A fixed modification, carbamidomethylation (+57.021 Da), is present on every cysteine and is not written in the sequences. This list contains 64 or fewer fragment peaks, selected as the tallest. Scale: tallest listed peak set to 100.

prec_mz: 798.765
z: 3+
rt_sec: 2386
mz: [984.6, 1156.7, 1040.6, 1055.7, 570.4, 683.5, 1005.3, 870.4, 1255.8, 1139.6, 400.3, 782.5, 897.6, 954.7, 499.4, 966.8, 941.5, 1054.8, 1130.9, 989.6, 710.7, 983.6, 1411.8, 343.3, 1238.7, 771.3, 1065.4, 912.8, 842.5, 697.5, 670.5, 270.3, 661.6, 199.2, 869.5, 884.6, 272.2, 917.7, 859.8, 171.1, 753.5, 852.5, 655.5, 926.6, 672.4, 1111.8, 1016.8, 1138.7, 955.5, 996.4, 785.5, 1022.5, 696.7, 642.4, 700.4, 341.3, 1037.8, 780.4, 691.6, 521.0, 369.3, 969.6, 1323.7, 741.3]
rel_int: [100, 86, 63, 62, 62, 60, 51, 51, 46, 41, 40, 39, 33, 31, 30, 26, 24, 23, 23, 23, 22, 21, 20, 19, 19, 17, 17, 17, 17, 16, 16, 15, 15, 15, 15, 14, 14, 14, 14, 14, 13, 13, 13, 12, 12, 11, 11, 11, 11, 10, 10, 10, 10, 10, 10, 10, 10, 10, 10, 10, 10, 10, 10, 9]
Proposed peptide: VVAVEDGEALGVVTASDVLAVGAPR
Match confidence: 0.99
Chemical formula: C104H176N28O36; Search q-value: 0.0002; Neutral mass: 2393.273 Da; Stretches of unproven order: E5-A9, P24-R25
What each peak is:
  171.1 a2
  199.2 b2
  270.3 b3
  272.2 y2
  341.3 a4
  343.3 y3
  369.3 b4
  400.3 y4
  499.4 y5
  521.0 b11^2+
  570.4 y6
  642.4 a7
  661.6 b14-18^2+
  670.5 b7 or b14^2+
  683.5 y7
  782.5 y8
  842.5 a9
  852.5 b9-18
  870.4 b9
  897.6 y9
  983.6 b10
  984.6 y10
  1022.5 b11-18
  1040.6 b11
  1055.7 y11
  1138.7 y12-18
  1139.6 b12
  1156.7 y12
  1238.7 b13
  1255.8 y13
  1411.8 y15

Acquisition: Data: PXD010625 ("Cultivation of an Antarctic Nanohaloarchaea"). The study cultivates the Antarctic nanohaloarchaeon Candidatus Nanohaloarchaeum antarcticus and shows it depends on the haloarchaeal host Halorubrum lacusprofundi. Proteomics of an enrichment co-culture rich in the nanohaloarchaeon assessed its metabolic pathways and the very large SPEARE protein. Protein from one culture was separated by gel electrophoresis into molecular-weight slices, and each slice was analysed. Cell pellet bead-beaten in RIPA buffer; proteins separated on 3-8% Tris-acetate gel, silver-stained, sliced by size range, reduced, alkylated, trypsin-digested in gel; nanoLC-MS/MS on Orbitrap Fusion Lumos. Sample conditions: run type: fraction series; organism: Candidatus Nanohaloarchaeum antarcticus with Halorubrum lacusprofundi (enrichment co-culture); material: cells (whole cell protein extract); extract: SDS-PAGE gel slice, in-gel trypsin digest; fraction: gel slice below 52 kDa. Enzyme: trypsin. Spectra were acquired on Orbitrap Fusion Lumos. Fragment tolerance: 0.5 m/z.